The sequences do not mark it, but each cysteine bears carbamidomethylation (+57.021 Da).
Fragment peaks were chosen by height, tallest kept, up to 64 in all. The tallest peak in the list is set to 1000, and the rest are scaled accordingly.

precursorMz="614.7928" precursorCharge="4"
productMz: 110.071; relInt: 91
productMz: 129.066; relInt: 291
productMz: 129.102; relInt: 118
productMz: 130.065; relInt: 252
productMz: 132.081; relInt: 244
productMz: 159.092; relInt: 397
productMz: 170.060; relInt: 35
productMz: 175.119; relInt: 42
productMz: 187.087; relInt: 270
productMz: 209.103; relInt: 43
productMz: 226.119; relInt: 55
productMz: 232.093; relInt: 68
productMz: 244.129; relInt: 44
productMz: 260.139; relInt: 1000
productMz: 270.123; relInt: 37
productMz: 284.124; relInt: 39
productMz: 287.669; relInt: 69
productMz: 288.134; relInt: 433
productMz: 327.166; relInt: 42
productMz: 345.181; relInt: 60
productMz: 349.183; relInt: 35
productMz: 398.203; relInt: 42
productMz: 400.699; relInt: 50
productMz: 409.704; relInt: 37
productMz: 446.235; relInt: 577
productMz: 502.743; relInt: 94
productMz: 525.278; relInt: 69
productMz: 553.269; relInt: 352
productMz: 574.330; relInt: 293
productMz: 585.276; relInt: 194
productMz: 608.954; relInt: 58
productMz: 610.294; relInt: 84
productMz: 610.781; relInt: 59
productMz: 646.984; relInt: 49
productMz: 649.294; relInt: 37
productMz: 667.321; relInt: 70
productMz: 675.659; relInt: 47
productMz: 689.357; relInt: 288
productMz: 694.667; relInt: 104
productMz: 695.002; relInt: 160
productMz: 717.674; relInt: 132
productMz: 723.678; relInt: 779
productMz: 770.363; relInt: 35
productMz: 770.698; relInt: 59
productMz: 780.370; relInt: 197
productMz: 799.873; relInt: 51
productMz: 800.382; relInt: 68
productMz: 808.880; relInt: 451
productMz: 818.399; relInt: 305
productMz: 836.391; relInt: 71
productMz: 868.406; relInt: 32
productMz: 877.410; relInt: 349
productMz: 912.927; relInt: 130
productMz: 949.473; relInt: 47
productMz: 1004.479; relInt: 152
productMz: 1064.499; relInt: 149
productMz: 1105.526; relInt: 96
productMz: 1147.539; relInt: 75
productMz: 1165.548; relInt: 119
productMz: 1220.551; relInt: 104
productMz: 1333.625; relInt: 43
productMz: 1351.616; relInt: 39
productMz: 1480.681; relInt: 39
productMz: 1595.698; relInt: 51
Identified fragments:
- 110.071: Imm-H
- 159.092: Imm-W
- 175.119: y1
- 209.103: internal AH
- 232.093: internal SGS
- 244.129: internal DK
- 260.139: a2
- 270.123: b2-H2O
- 284.124: internal GPE
- 287.669: y5++
- 288.134: b2
- 345.181: y6++
- 349.183: y3
- 400.699: y7-H2O++
- 409.704: y7++
- 446.235: y4
- 502.743: y8++
- 553.269: y9++
- 574.330: y5
- 585.276: y15+++
- 608.954: y16+++
- 610.294: prec-H2O++++
- 610.781: y10++
- 667.321: y11++
- 675.659: y18+++
- 689.357: y6
- 694.667: y19+++
- 695.002: y19+++ M+1
- 723.678: y20+++
- 780.370: y13++
- 799.873: y14-H2O++
- 800.382: y7-H2O
- 808.880: y14++
- 818.399: y7
- 868.406: y15-H2O++
- 877.410: y15++
- 912.927: y16++
- 1004.479: y8
- 1105.526: y9
- 1220.551: y10
- 1333.625: y11
- 1351.616: b13
Best hit: TWSGSIAHGPELDTWEDKPSSR, probability 0.99
Formula: C107H158N30O37; Error: +0.7 ppm; Source protein: BLOC-1-related complex subunit 6 (Borcs6, Q9D6W8); Residues: 64-85; Measured neutral mass: 2455.142 Da; Order not shown by the fragments: T1-W2, S5-I6, P10-E11

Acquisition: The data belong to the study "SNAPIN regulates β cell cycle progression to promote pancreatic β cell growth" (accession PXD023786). The sample was prepared from Mus musculus. Conditions of this sample: strain: Min6; material: pancreatic beta cell line cells; treatment: anti-Flag pull-down; extract: Flag immunoprecipitation eluate. The proteins were cleaved with trypsin. The instrument was Orbitrap Fusion Lumos, and the fragmentation method was HCD.